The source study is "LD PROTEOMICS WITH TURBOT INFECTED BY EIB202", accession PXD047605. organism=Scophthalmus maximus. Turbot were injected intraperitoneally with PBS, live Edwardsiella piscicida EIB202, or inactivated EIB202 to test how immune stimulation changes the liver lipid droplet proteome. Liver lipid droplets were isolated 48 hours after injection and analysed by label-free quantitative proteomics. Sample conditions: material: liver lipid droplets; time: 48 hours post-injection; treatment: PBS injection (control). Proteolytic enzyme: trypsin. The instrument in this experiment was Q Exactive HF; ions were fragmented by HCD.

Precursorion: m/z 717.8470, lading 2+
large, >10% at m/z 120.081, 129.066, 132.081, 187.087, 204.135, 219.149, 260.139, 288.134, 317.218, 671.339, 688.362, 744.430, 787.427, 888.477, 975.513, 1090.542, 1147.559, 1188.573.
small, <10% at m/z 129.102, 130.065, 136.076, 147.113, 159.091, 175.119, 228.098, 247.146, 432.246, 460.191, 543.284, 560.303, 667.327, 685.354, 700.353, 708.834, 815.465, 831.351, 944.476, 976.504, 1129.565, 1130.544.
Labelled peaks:
- y1, 204.135
- y2, 317.218
- y3, 432.246
- y4, 560.303
- y5, 688.362
- y6, 787.427
- y7, 888.477
- y8, 975.513
- y9, 1090.542
- y10, 1147.559
- y11^2+, 667.327
- b2, 288.134
- y4-17, 543.284
- y5-17, 671.339
- y10-17, 1130.544
- a2, 260.139
- prec-18^2+, 708.834
- immonium W, 159.091
Leading candidate: TWGDSTVQQDIK[Carbamidomethyl] [about even] or TWGDSTVQQD[Carbamidomethyl]IK [less likely]
Neutral mass: 1433.679 Da